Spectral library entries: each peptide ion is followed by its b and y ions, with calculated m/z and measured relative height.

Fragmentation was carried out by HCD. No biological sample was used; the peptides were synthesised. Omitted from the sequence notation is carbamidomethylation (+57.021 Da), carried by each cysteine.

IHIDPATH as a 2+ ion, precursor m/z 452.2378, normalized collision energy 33
156.077 [999] [y1]
240.134 [50] [b4(2+)]
251.150 [999] [b2]
257.124 [440] [y2]
328.162 [80] [y3]
364.234 [170] [b3]
395.696 [579] [y7(2+)]
425.214 [859] [y4]
479.261 [170] [b4]
540.241 [220] [y5]
647.351 [20] [b6]
653.325 [250] [y6]
790.384 [60] [y7]

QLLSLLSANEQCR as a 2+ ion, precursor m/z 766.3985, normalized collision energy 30
175.119 [50] [y1]
242.150 [320] [b2]
335.150 [50] [y2]
355.234 [240] [b3]
442.266 [100] [b4]
463.208 [80] [y3]
489.227 [20] [y8(2+)]
555.350 [70] [b5]
592.251 [60] [y4]
668.434 [30] [b6]
706.294 [200] [y5]
777.331 [300] [y6]
864.363 [999] [y7]
977.447 [739] [y8]
1090.531 [230] [y9]
1177.563 [559] [y10]
1290.647 [350] [y11]

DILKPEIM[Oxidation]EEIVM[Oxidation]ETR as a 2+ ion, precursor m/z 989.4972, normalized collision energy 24
229.118 [333] [b2]
342.202 [333] [b3]
754.852 [222] [y12(2+)]
818.900 [333] [y13(2+)]
875.442 [222] [y14(2+)]
931.984 [111] [y15(2+)]
1508.697 [999] [y12]

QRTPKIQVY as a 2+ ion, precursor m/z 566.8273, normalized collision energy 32
182.081 [662] [y1]
281.150 [350] [y2]
285.167 [262] [b2]
306.185 [75] [b5(2+)]
362.727 [237] [b6(2+)]
386.215 [350] [b3]
426.756 [637] [b7(2+)]
476.290 [861] [b8(2+)]
483.267 [375] [b4]
611.362 [999] [b5]
724.446 [912] [b6]
848.488 [50] [y7]
852.505 [649] [b7]

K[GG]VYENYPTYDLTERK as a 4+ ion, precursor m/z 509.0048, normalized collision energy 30
147.113 [30] [y1]
303.214 [50] [y2]
323.698 [40] [y5(2+)]
342.214 [70] [b2]
374.865 [140] [y9(3+)]
381.211 [20] [y6(2+)]
432.257 [50] [y3]
462.743 [60] [y7(2+)]
505.277 [100] [b3]
513.267 [190] [y8(2+)]
533.304 [100] [y4]
561.793 [999] [y9(2+)]
634.320 [110] [b4]
646.388 [110] [y5]
700.346 [20] [y11(2+)]
748.362 [350] [b5]
761.415 [160] [y6]
764.868 [20] [y12(2+)]
911.426 [30] [b6]
924.479 [190] [y7]
1008.479 [10] [b7]
1025.526 [110] [y8]
1122.579 [50] [y9]

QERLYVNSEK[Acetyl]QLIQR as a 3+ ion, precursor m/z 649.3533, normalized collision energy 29
175.119 [280] [y1]
303.178 [699] [y2]
345.682 [50] [b5(2+)]
414.210 [40] [b3]
414.259 [180] [y6(2+)]
416.262 [809] [y3]
452.238 [50] [b7(2+)]
495.754 [40] [b8(2+)]
527.294 [30] [b4]
529.346 [889] [y4]
645.328 [100] [b10(2+)]
657.404 [999] [y5]
690.357 [330] [b5]
709.357 [110] [b11(2+)]
765.899 [30] [b12(2+)]
789.425 [509] [b6]
827.510 [709] [y6]
903.468 [430] [b7]
956.552 [180] [y7]
990.500 [110] [b8]
1043.584 [160] [y8]
1119.543 [440] [b9]
1157.627 [50] [y9]
1289.648 [40] [b10]

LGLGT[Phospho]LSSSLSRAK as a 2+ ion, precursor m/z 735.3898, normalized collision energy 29
147.113 [120] [y1]
171.113 [100] [b2]
218.150 [70] [y2]
284.197 [110] [b3]
341.218 [70] [b4]
374.251 [50] [y3]
461.283 [140] [y4]
474.777 [50] [y9(2+)]
574.367 [80] [y5]
593.795 [150] [y11(2+)]
650.337 [170] [y12(2+)]
661.399 [200] [y6]
678.848 [280] [y13(2+)]
748.431 [470] [y7]
835.463 [999] [y8]
948.547 [440] [y9]
1186.583 [90] [y11]

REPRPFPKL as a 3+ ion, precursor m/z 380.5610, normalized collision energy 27
132.102 [230] [y1]
260.197 [30] [y2]
270.156 [70] [b4(2+)]
286.151 [360] [b2]
318.682 [60] [b5(2+)]
357.250 [50] [y3]
392.217 [849] [b6(2+)]
427.766 [220] [y7(2+)]
440.743 [100] [b7(2+)]
504.791 [999] [b8(2+)]
601.371 [20] [y5]

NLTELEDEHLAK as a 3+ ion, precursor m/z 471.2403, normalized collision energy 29
147.113 [310] [y1]
218.150 [370] [y2]
228.134 [539] [b2]
234.650 [80] [y4(2+)]
299.171 [170] [y5(2+)]
329.182 [80] [b3]
331.234 [230] [y3]
356.685 [170] [y6(2+)]
421.206 [270] [y7(2+)]
458.225 [10] [b4]
468.293 [260] [y4]
477.748 [829] [y8(2+)]
542.269 [260] [y9(2+)]
592.793 [919] [y10(2+)]
597.336 [250] [y5]
597.786 [80] [b10(2+)]
633.304 [30] [b11(2+)]
649.335 [80] [y11(2+)]
712.362 [609] [y6]
841.405 [809] [y7]
954.489 [999] [y8]
1083.532 [80] [y9]